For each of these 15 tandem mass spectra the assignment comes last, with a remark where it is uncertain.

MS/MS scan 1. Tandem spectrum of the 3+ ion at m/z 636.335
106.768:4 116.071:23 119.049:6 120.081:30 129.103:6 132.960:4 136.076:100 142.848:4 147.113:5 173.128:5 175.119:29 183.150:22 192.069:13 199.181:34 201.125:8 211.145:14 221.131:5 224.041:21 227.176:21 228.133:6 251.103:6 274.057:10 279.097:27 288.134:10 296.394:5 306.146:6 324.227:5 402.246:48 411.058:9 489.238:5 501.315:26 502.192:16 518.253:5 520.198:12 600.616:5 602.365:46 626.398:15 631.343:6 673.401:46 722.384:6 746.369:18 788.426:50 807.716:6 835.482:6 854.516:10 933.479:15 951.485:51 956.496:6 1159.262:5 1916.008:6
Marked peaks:
imm. F: 120.081
imm. Y: 136.076
int TV-28: 173.128
y1: 175.119
int PI-28: 183.150
a2: 199.181
int TV: 201.125
int PI: 211.145
b2: 227.176
int VQ: 228.133
int YD-28: 251.103
int YD: 279.097
y3: 402.246
int DPIY: 489.238
y4: 501.315
y5: 602.365
b5: 631.343
y6: 673.401
b6: 746.369
y7: 788.426
y8-18: 933.479
y8: 951.485
b8: 956.496
Candidate peptides:
1. ILE(+14.02)NFDPIYDATVVQR [favoured, 80%]

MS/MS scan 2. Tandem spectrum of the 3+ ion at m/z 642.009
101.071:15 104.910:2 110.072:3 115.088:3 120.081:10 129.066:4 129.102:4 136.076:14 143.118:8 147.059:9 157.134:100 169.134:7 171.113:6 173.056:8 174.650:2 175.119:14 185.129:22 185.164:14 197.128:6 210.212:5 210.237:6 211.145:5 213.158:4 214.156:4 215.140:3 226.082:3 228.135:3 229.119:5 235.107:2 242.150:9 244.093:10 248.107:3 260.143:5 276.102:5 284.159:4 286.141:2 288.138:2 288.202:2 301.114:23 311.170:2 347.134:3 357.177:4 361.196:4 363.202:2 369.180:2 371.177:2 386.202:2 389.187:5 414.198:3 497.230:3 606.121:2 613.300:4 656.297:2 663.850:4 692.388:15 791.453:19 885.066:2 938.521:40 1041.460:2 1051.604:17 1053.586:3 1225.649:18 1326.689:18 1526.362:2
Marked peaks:
imm. Q: 101.071
imm. H: 110.072
imm. F: 120.081
int IG-28: 143.118
a2: 157.134
int IG: 171.113
int GD: 173.056
y1: 175.119
b2: 185.129
int LT-18: 197.128
a3: 214.156
int LT: 215.140
b3: 242.150
int DQ: 244.093
int TC[+71.0371]-28: 248.107
int C[+71.0371]I-28: 260.143
int TC[+71.0371]: 276.102
int IGD: 286.141
int C[+71.0371]I: 288.138
y2: 288.202
int GDQ: 301.114
b4: 357.177
int LTC[+71.0371]-18: 371.177
int LTC[+71.0371]: 389.187
int IGDQ: 414.198
y11^2: 663.850
y6: 692.388
y7: 791.453
y8: 938.521
y9: 1051.604
y10: 1225.649
y11: 1326.689
Candidate peptides:
1. AIGDQLTC[+71.0371]IFVD[-18.0106]HGLLR [outside chance, 35%]

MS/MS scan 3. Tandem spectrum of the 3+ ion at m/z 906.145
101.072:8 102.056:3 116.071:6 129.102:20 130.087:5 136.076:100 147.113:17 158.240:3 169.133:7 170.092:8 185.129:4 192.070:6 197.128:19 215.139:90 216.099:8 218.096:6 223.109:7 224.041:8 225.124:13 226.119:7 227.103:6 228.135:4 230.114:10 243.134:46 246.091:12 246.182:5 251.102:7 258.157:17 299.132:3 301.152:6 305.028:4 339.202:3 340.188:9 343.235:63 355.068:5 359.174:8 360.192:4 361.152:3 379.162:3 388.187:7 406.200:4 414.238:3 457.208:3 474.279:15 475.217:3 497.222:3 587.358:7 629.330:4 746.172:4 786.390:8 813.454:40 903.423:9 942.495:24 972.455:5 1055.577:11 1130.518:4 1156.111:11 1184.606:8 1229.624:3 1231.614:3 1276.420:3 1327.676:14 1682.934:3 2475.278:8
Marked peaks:
imm. Q: 101.072
a1: 102.056
y1-18: 129.102
y1-17: 130.087
imm. Y: 136.076
y1: 147.113
int PV-28: 169.133
int AI: 185.129
int PV: 197.128
a2: 215.139
int SQ: 216.099
int YS-28: 223.109
b2-18: 225.124
int EP: 227.103
int LN: 228.135
int QT: 230.114
b2: 243.134
y2: 246.182
int YS: 251.102
int TQA: 301.152
int IEP: 340.188
y3: 343.235
int YSQ-18: 361.152
int YSQ: 379.162
b3-18: 388.187
b3: 406.200
y4: 474.279
b4-18: 475.217
y5: 587.358
y7: 813.454
b8-18: 903.423
y8: 942.495
y9: 1055.577
y20^2: 1156.111
y10: 1184.606
y11: 1327.676
Candidate peptides:
1. ELYSQTQAILNKE(+14.02)EIEPEIMPVK [favoured, 75%]
2. ELYSQTQAILNKEE(+14.02)IEPEIMPVK [outside chance, 10%]
The fragments leave the site open.

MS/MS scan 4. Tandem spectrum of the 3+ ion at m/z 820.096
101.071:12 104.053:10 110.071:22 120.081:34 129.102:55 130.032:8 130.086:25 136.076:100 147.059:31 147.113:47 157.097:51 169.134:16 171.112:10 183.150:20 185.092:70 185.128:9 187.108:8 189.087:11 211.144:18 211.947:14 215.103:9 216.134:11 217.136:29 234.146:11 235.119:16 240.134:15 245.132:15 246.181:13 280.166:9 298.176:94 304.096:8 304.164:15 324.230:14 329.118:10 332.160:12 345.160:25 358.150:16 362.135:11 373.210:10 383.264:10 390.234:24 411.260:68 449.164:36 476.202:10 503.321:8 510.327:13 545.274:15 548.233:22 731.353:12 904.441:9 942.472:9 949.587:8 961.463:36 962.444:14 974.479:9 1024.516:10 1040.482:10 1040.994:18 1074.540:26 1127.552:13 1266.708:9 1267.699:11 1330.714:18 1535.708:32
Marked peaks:
imm. M: 104.053
imm. H: 110.071
imm. F: 120.081
y1-18: 129.102
y1-17: 130.086
imm. Y: 136.076
y1: 147.113
a2: 157.097
int LG: 171.112
int PI-28: 183.150
b2: 185.092
y4-17^2: 187.108
int PI: 211.144
int PH: 235.119
y2: 246.181
b3-18: 280.166
b3: 298.176
int PIL: 324.230
int YGH: 358.150
y4-17: 373.210
a4: 383.264
y4: 390.234
b4: 411.260
y5: 503.321
b5: 510.327
b16^2: 904.441
y17-64^2: 942.472
y17^2: 974.479
b10: 1127.552
y12: 1330.714
Candidate peptides:
1. SPILVYGHMEPHM(+15.99)IVSFLGSVK with an M+1 precursor [probable, 95%]
Calculated monoisotopic mass: 2456.2596 Da; Order taken from the database: S1-P2, Y6-E10, P11-S16, G19-S20

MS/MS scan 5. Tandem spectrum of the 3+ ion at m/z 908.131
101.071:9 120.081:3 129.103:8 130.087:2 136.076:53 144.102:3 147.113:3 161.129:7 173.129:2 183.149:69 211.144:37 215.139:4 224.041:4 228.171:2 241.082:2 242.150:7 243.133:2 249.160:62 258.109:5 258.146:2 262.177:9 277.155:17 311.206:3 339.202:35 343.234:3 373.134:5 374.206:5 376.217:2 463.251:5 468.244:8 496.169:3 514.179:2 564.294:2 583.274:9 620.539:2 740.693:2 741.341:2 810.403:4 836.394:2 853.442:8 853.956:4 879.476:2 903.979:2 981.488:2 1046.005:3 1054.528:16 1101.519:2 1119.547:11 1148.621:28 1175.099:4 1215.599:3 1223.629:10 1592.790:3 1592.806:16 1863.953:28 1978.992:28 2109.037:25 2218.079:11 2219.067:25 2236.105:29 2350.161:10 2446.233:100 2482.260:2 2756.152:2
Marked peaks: none made
Candidate peptides: no reliable match

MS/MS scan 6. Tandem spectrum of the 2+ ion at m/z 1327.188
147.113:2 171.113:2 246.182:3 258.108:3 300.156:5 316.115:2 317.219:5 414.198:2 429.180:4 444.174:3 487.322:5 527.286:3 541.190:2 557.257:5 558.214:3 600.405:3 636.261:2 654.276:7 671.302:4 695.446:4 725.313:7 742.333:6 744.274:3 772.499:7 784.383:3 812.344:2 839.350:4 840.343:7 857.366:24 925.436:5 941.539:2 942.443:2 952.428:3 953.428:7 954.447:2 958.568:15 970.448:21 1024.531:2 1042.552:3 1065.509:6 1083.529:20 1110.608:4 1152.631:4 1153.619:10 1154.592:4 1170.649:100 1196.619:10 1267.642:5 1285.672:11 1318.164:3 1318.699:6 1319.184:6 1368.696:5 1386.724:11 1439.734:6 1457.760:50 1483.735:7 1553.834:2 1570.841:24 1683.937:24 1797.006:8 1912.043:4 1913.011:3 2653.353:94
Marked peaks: none made
Candidate peptides: no peptide assigned

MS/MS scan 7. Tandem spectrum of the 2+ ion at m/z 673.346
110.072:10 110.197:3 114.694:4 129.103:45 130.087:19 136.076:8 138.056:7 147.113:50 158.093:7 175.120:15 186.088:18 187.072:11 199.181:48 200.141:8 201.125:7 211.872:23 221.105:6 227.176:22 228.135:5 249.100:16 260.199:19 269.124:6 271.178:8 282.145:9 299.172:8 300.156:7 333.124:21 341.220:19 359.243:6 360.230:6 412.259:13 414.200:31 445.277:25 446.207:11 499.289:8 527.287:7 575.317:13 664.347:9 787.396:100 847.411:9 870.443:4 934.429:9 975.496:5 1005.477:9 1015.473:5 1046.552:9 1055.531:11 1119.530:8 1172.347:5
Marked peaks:
y1-18: 129.103
y1-17: 130.087
y1: 147.113
int NA-28: 158.093
int NA: 186.088
a2: 199.181
int LN-28: 200.141
b2: 227.176
int LN: 228.135
int LNA: 299.172
int NAM(+15.99): 333.124
b3: 341.220
y3: 360.230
b4: 412.259
int LNAM(+15.99): 446.207
y5: 575.317
precursor-18^2: 664.347
y7: 787.396
y8: 934.429
y9: 1005.477
y10: 1119.530
Candidate peptides:
1. ILNAM(+15.99)PDSQNVK [secure, 99%]
Calculated monoisotopic mass: 1344.6708 Da; Order taken from the database: P6-D7, S8-Q9, N10-V11

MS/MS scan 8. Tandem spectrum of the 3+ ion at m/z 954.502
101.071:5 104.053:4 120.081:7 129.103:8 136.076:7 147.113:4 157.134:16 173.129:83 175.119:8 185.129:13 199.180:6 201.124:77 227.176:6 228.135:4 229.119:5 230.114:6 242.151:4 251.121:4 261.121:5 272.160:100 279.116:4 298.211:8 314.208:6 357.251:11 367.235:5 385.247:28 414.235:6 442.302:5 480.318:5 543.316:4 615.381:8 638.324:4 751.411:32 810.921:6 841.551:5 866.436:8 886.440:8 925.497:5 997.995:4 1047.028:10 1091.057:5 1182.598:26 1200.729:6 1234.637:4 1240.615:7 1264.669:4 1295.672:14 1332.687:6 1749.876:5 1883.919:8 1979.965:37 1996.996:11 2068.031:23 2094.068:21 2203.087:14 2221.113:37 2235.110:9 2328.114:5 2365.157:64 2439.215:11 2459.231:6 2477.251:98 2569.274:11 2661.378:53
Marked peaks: none made
Candidate peptides: unassigned

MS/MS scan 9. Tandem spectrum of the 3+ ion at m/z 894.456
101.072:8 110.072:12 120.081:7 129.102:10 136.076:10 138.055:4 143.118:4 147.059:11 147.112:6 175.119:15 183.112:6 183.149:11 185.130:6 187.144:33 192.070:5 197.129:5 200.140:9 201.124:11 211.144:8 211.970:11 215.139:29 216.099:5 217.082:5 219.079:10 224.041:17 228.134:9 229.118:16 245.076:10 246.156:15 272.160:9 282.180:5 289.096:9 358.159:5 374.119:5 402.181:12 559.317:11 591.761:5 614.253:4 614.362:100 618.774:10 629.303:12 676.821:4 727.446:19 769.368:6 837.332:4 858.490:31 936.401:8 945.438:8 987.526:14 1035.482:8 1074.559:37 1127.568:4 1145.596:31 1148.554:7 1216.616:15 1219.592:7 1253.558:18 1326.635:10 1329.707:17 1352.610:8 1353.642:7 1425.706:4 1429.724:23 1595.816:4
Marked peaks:
imm. Q: 101.072
imm. H: 110.072
imm. F: 120.081
a2: 143.118
y1: 175.119
int LP-28: 183.149
int IA: 185.130
int LP: 211.144
int SE: 217.082
b12^2: 591.761
y5: 614.362
b13-17^2: 618.774
b14^2: 676.821
y6: 727.446
b8: 769.368
y7: 858.490
y8: 987.526
y9: 1074.559
y10-18: 1127.568
y10: 1145.596
y11: 1216.616
b13: 1253.558
y12: 1329.707
b14: 1352.610
Candidate peptides:
1. GIAHAGFN(+0.98)GNNQAVIAASEMLPTQLR [favoured, 75%]

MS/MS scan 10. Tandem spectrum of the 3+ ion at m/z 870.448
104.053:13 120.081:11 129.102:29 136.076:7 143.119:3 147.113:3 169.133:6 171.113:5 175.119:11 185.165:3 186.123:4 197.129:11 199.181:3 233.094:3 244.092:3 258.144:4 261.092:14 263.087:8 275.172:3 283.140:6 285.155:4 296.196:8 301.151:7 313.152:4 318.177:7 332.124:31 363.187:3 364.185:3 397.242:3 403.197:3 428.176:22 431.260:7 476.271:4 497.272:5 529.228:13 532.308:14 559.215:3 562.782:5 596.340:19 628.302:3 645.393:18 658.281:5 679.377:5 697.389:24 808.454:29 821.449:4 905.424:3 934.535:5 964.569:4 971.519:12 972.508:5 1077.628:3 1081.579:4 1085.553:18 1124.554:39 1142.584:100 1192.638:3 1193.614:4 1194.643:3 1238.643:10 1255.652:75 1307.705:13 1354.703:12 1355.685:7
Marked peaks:
imm. M: 104.053
imm. Y: 136.076
int LG-28: 143.119
int PV-28: 169.133
int LG: 171.113
y1: 175.119
int GK: 186.123
int PV: 197.129
int QD: 244.092
y4-17^2: 258.144
b3-18: 283.140
int LGN: 285.155
int PVV: 296.196
b3: 301.151
int PSQ: 313.152
y2: 318.177
int PVVT: 397.242
int PSQD: 428.176
y3: 431.260
b5: 497.272
y4: 532.308
int PSQDM: 559.215
b11^2: 562.782
b6: 596.340
b12^2: 628.302
y5: 645.393
b7-18: 679.377
b7: 697.389
y6: 808.454
y7: 971.519
y8: 1085.553
b11: 1124.554
y9: 1142.584
y10-17: 1238.643
Candidate peptides:
1. DGKPVVTPSQDMVLGNYYLTLE(+14.02)R [probable, 90%]
Calculated monoisotopic mass: 2608.3207 Da; Order taken from the database: D1-K3, P4-V5, P8-D11, V13-L14

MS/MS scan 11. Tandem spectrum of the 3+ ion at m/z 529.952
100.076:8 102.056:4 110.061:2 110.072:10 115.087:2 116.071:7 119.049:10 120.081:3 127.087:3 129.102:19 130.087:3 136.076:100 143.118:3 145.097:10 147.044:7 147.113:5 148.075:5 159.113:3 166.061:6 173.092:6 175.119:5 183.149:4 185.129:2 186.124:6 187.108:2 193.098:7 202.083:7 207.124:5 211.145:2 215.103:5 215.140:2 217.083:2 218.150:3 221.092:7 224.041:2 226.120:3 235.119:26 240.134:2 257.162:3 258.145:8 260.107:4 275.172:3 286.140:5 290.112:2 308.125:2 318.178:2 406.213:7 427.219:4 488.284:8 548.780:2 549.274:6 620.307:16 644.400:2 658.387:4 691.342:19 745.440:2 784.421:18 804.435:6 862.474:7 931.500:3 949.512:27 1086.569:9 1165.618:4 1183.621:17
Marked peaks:
imm. E: 102.056
y1-18: 129.102
y1-17: 130.087
a2: 145.097
y1: 147.113
b2: 173.092
y2-18: 257.162
y2-17: 258.145
y2: 275.172
int AAE(+14.02): 286.140
y3: 406.213
int PLSE: 427.219
y4: 549.274
y5: 620.307
y6: 691.342
b8: 784.421
y7: 804.435
b12-17: 1165.618
Candidate peptides:
1. ATGKPLSELAAE(+14.02)MQK [probable, 90%]
Calculated monoisotopic mass: 1586.8338 Da; Order taken from the database: A1-T2, G3-E8

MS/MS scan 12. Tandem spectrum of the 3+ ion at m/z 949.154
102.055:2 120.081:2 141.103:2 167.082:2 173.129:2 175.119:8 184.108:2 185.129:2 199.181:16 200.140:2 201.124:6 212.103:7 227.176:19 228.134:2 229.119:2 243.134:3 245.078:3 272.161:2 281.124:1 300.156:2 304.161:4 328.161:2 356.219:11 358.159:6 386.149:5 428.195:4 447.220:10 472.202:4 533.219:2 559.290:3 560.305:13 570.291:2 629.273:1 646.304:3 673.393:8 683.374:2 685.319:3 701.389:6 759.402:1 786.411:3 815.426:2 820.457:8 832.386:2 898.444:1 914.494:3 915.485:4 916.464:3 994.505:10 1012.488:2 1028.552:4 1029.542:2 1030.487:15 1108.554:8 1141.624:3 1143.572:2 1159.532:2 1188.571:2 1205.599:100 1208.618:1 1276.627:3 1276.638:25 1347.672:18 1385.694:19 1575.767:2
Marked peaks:
imm. E: 102.055
imm. F: 120.081
y1: 175.119
int PN-28: 184.108
int IA: 185.129
a2: 199.181
int NL-28: 200.140
int DI-28: 201.124
int PN: 212.103
b2: 227.176
int NL: 228.134
int DI: 229.119
int LE: 243.134
int ED: 245.078
int DIA: 300.156
y2: 304.161
int GGVN: 328.161
b3: 356.219
int LED: 358.159
int PNC[+71.0371]: 386.149
y3: 447.220
int NLED: 472.202
int PNC[+71.0371]F: 533.219
int PTFGGV: 559.290
y4: 560.305
int PNC[+71.0371]FI: 646.304
y5: 673.393
b6-18: 683.374
b6: 701.389
b8: 815.426
y6: 820.457
b9: 914.494
y7: 994.505
b10: 1028.552
y8: 1108.554
b11: 1141.624
y9-17: 1188.571
y9: 1205.599
y10: 1276.638
y11: 1347.672
b13: 1385.694
Candidate peptides:
1. LLEPTFGGVNLEDIAAPNC[+71.0371]FIIE[+14.0157]ER [outside chance, 35%]

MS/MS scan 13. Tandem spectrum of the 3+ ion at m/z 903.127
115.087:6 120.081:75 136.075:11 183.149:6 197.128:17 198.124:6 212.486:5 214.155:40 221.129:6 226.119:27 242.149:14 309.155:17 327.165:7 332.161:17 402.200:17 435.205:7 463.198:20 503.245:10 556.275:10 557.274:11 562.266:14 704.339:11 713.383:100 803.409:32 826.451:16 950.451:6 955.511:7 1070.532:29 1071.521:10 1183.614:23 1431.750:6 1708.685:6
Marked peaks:
imm. F: 120.081
imm. Y: 136.075
int VP: 197.128
int PQ-28: 198.124
a2: 214.155
int PQ: 226.119
b2: 242.149
int PQT-18: 309.155
int PQT: 327.165
int PAY: 332.161
y4: 402.200
int PAYM: 463.198
y5: 503.245
b5-17: 556.275
int PAYMV: 562.266
b6: 704.339
y7: 713.383
b7: 803.409
y8: 826.451
y9: 955.511
y10: 1070.532
y11: 1183.614
y13: 1431.750
Candidate peptides:
1. QLPAYMVPQTFTFLDELPLTTN(-17.03)GK [outside chance, 25%]
2. QLPAYMVPQTFTFLDEIPLTTN(-17.03)GK [outside chance, 10%]
I/L variants: identical fragment masses.

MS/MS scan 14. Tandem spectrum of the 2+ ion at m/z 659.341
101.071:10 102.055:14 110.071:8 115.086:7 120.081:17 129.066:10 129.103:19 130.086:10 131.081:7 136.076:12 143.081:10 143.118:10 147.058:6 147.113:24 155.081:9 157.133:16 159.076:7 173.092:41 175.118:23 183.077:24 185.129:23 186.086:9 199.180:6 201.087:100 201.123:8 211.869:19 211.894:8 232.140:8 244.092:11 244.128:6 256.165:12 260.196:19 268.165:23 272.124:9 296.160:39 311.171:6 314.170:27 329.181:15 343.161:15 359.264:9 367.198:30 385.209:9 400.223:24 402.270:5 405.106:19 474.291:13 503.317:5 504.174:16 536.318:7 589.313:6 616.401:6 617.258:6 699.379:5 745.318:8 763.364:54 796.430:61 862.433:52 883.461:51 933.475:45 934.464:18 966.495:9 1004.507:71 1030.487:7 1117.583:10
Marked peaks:
a1: 102.055
int AA-28: 115.086
y1-18: 129.103
y1-17: 130.086
int AA: 143.081
y1: 147.113
int AI-28: 157.133
a2: 173.092
b2-18: 183.077
int AI: 185.129
b2: 201.087
int AIA: 256.165
y2: 260.196
b3-18: 296.160
b3: 314.170
y3: 359.264
b4-18: 367.198
b4: 385.209
int C[+71.0371]DD: 405.106
y4: 474.291
int VC[+71.0371]DD: 504.174
y5: 589.313
y6: 763.364
y7: 862.433
y8: 933.475
y9: 1004.507
y10: 1117.583
Candidate peptides:
1. EAIAAVC[+71.0371]DDVLK [probable, 90%]

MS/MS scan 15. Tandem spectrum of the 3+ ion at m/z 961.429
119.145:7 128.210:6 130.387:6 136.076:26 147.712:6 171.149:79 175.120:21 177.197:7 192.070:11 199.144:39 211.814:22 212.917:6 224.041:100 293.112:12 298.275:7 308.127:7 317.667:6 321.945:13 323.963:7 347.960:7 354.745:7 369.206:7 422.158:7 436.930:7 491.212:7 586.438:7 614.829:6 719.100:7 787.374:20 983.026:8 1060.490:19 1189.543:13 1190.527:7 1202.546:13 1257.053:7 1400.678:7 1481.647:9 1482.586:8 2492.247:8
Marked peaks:
imm. Y: 136.076
a2: 171.149
y1: 175.120
b2: 199.144
int SGY: 308.127
y3: 369.206
int YEE: 422.158
y7: 787.374
y9: 1060.490
y10: 1189.543
b12: 1202.546
b23^2: 1257.053
b14: 1400.678
y12: 1481.647
Candidate peptides:
1. VVSGYTGGHTENPTYEEVC[+71.0371]SETTGHR with an M+1 precursor [probable, 90%]

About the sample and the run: The sample originates from Bacillus subtilis subsp. subtilis str. 168. Digestion protease: trypsin. Source instrument: Q Exactive.